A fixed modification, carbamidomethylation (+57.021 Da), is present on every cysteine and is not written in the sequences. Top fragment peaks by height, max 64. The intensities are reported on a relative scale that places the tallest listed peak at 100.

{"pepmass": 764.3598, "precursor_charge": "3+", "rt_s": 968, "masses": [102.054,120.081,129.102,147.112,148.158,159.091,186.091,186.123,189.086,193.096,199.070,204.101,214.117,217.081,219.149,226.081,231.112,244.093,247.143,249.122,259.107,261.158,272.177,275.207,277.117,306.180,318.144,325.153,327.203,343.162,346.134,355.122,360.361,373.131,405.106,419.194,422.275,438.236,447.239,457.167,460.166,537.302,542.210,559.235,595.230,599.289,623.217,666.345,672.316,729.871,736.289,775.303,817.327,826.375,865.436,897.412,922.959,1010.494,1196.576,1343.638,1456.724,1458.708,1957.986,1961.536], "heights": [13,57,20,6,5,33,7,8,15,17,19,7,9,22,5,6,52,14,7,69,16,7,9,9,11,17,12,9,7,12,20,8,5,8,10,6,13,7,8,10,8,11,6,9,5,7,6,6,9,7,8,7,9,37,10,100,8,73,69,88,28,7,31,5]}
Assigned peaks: 147.112 y(1) +K, 275.207 y(2) +K, 422.275 y(3) +F, 537.302 y(4) +D, 666.345 y(5) +E, 826.375 y(6) +C, 897.412 y(7) +A, 1010.494 y(8) +L, 1196.576 y(9) +W, 1343.638 y(10) +F, 1456.724 y(11) +L, 277.117 b(2) +EF, 129.102 y(1)-18, 259.107 b(2)-18, 817.327 b(7)-18, 102.054 a(1), 249.122 a(2), 186.123 internal NV-28, 189.086 internal SE-28, 199.070 internal SE-18, 214.117 internal NV, 217.081 internal SE, 226.081 internal EN-18, 244.093 internal EN, 261.158 internal LF, 325.153 internal ENV-18, 327.203 internal NVL, 343.162 internal ENV, 405.106 internal CED, 447.239 internal LFW, 460.166 internal SEEN, 120.081 Imm-F, 159.091 Imm-W
Proposed sequence: EFSEENVLFWLACEDFKK
Assignment confidence: confident, 99%
Modified residues: only the fixed ones | Precursor mass error: -1.8 ppm | Matched intensity: 71% | Neutral mass: 2290.058 Da

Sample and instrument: Cleaved with trypsin. Spectra were acquired on Orbitrap Fusion Lumos.